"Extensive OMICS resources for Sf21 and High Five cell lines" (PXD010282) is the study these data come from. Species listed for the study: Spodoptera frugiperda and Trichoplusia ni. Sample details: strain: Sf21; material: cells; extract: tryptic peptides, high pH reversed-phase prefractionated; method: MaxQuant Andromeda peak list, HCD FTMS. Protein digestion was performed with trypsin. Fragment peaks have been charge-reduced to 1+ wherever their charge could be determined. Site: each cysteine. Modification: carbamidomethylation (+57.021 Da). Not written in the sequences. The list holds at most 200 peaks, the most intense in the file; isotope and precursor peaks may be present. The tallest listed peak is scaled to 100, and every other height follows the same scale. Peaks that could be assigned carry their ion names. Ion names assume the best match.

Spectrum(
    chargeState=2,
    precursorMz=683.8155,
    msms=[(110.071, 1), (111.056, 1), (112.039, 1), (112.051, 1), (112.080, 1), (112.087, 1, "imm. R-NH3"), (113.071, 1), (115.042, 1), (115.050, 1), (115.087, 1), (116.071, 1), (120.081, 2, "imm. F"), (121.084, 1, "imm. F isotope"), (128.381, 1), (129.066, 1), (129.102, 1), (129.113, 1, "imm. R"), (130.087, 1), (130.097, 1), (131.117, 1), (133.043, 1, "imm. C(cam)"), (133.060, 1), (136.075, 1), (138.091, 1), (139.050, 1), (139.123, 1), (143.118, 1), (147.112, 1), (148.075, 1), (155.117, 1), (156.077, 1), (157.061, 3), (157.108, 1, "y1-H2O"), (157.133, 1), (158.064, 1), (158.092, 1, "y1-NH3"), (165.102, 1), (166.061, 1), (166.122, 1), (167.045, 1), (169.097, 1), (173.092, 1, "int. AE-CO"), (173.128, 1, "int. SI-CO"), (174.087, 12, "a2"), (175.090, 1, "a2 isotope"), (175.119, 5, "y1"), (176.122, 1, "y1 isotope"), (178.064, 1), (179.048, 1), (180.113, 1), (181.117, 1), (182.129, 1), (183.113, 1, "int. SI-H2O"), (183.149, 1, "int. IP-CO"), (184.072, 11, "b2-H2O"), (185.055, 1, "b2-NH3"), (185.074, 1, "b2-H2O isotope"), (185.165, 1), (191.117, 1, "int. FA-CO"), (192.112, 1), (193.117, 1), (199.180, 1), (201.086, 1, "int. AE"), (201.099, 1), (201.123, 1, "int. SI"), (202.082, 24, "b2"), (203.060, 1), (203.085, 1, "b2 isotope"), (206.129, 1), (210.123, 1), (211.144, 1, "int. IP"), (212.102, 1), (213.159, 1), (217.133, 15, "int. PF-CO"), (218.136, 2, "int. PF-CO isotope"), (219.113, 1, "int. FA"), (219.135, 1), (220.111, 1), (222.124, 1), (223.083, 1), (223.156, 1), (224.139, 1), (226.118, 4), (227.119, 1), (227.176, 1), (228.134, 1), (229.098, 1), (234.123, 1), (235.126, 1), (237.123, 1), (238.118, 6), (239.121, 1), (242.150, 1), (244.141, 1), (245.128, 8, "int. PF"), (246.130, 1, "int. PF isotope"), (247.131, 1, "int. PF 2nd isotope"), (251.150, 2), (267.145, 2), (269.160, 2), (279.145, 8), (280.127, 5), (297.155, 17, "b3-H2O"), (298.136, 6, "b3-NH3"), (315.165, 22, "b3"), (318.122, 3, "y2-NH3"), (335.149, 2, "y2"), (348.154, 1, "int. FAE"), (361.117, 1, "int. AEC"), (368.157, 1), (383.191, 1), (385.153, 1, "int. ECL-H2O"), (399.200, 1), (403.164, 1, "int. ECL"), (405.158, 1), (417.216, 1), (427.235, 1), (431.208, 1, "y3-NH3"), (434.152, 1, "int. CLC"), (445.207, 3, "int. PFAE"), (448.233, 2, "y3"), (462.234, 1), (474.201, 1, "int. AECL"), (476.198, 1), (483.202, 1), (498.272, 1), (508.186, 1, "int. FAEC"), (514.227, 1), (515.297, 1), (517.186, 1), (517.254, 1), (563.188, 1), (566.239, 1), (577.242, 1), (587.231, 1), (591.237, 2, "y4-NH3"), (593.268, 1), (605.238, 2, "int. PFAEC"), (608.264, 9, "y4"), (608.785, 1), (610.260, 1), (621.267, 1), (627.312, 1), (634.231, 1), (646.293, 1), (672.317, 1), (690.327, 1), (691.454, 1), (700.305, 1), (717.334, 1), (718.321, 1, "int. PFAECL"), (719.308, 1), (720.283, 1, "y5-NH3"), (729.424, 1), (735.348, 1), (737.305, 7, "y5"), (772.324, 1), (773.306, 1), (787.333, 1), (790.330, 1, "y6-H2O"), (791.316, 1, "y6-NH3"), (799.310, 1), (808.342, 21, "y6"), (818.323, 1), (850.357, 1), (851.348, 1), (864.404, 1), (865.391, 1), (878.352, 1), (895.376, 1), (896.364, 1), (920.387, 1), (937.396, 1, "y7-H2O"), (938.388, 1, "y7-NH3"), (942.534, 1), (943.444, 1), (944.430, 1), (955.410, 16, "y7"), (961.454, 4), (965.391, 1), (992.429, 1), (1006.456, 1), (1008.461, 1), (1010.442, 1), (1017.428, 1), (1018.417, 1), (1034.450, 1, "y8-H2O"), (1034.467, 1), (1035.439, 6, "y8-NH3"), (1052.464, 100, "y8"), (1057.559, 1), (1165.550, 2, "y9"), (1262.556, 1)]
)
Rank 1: NSIPFAECLCR (99%)
Modified residues: only the fixed ones; Theoretical neutral mass: 1365.6169 Da; Mass error: -0.4 ppm; Matched intensity: 83%; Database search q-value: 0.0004; Neutral mass: 1365.616 Da; Order not fixed by the main ion series: N1-S2